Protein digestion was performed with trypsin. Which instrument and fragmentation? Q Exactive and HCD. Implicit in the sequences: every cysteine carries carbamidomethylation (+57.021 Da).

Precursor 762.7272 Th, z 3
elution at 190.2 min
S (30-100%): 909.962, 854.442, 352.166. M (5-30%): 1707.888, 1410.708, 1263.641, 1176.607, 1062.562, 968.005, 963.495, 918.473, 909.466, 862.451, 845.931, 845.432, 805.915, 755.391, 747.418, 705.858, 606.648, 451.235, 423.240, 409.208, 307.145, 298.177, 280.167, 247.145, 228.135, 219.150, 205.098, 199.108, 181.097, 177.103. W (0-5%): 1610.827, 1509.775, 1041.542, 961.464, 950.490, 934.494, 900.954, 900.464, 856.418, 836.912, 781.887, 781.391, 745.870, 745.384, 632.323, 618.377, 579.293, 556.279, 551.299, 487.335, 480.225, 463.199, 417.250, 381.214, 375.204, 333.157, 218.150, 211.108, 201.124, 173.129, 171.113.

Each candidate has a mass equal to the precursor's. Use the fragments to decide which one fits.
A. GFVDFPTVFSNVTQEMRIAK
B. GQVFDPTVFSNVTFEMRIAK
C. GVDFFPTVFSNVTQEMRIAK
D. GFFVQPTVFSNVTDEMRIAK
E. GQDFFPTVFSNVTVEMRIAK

Answer: D, GFFVQPTVFSNVTDEMRIAK.

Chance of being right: 99%
Fragment annotation:
171.11: int. PT-CO
177.10: a2
181.10: int. PT-H2O
199.11: int. PT
201.12: y2-NH3
205.10: b2
218.15: y2
219.15: int. FV-CO
228.14: int. VQ
247.15: int. FV
280.17: int. PTV-H2O
298.18: int. PTV
352.17: b3
375.20: int. FVQ
423.24: a4
451.24: b4
487.34: y4
551.30: a5
579.29: b5
618.38: y5
632.32: y11^2
705.86: y12^2
747.42: y6
755.39: y13^2
805.92: y14^2
845.93: y15-NH3^2
854.44: y15^2
862.45: y7
909.47: y16-H2O^2
909.96: y16-NH3^2
918.47: y16^2
963.50: y8
968.01: y17^2
1041.54: y18^2
1062.56: y9
1176.61: y10
1263.64: y11
1410.71: y12
1509.78: y13
1610.83: y14
1707.89: y15